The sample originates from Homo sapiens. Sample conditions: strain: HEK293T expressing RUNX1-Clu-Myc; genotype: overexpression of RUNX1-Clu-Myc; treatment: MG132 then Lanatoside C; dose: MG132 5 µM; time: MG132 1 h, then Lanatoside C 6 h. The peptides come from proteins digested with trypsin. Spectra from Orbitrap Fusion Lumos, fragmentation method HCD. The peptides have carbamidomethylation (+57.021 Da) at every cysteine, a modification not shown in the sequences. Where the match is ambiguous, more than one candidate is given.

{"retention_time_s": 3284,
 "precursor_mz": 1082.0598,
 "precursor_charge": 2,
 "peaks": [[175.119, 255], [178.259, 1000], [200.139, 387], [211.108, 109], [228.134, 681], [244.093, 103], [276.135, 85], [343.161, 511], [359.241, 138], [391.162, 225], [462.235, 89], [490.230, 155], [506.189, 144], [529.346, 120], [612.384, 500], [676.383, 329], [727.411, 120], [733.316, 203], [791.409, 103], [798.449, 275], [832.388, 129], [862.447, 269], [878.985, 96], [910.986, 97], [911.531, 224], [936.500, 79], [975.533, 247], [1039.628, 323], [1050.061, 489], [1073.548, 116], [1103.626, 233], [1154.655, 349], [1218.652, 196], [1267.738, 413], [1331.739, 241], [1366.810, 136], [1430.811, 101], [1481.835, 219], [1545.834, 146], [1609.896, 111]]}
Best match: NLDFQDVLDKLADM[+15.9949]GIAIR
Match confidence: 99%
Elemental formula: C94H155N25O31S
Theoretical neutral mass: 2162.1042 Da
Share of listed intensity explained: 89%
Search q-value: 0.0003
Protein: RNA-splicing ligase RtcB homolog (RTCB, Q9Y3I0)
Precursor neutral mass: 2162.105 Da
Order not shown by the fragments: N1-L2, G15-I16, A17-I18
Interpreted peaks: 175.119 is y1, 200.139 is a2, 211.108 is b2-17, 228.134 is b2, 244.093 is int(QD), 276.135 is int(FQ), 343.161 is b3, 359.241 is y3, 391.162 is int(DFQ), 462.235 is a4, 490.230 is b4, 506.189 is int(DFQD), 529.346 is y5, 612.384 is y6-64, 676.383 is y6, 727.411 is y7-64, 733.316 is b6, 791.409 is y7, 798.449 is y8-64, 832.388 is b7, 862.447 is y8, 878.985 is y16-64(2+), 910.986 is y16(2+), 911.531 is y9-64, 975.533 is y9, 1039.628 is y10-64, 1050.061 is parent-64(2+), 1073.548 is parent-17(2+), 1103.626 is y10, 1154.655 is y11-64, 1218.652 is y11, 1267.738 is y12-64, 1331.739 is y12, 1366.810 is y13-64, 1430.811 is y13, 1481.835 is y14-64, 1545.834 is y14, 1609.896 is y15-64